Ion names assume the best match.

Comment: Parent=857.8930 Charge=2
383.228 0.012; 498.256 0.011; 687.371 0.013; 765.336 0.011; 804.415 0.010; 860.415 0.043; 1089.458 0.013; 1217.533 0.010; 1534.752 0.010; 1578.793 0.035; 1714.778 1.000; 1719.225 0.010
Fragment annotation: 1089.46 (y8), 1217.53 (y9 +Q), 383.23 (b3 +K(+58.01)PV), 498.26 (b4 +D), 1714.78 (precursor)
Assignment: K(+58.01)PVDQYEDC(+57.02)YLAR (outside chance, 35%)
Observed mass: 1713.771 Da

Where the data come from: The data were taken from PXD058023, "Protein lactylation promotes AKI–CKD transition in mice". The sample was taken from Mus musculus. The digestion used trypsin. Acquired on timsTOF Pro. The software merged each recognised isotope cluster into one peak at charge 1.